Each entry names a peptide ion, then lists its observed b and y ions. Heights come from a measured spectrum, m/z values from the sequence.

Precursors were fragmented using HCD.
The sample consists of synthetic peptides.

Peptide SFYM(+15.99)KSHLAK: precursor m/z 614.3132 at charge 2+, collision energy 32
> 147.113 100 [y1]
> 218.150 96 [y2]
> 235.108 74 [b2]
> 398.171 37 [b3]
> 468.293 24 [y4]
> 497.263 88 [y8^2]
> 505.742 21 [b8^2]
> 541.260 33 [b9^2]
> 555.325 71 [y5]
> 570.797 22 [y9^2]
> 683.420 82 [y6]
> 830.455 34 [y7]
> 993.519 56 [y8]
> 1010.476 35 [b8]
> 1081.514 32 [b9]

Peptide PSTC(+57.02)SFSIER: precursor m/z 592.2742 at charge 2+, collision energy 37
> 175.119 36 [y1]
> 185.092 24 [b2]
> 286.140 3 [b3]
> 304.162 8 [y2]
> 417.246 5 [y3]
> 446.170 2 [b4]
> 449.708 2 [y7^2]
> 504.278 25 [y4]
> 651.346 26 [y5]
> 738.378 59 [y6]
> 898.409 51 [y7]
> 999.456 62 [y8]
> 1009.430 3 [b9]
> 1086.488 100 [y9]

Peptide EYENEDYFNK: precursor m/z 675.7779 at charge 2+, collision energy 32
> 147.113 31 [y1]
> 261.156 100 [y2]
> 293.113 39 [b2]
> 408.224 78 [y3]
> 422.156 4 [b3]
> 571.287 65 [y4]
> 686.314 67 [y5]
> 815.357 41 [y6]
> 929.400 90 [y7]
> 1058.443 73 [y8]
> 1221.506 7 [y9]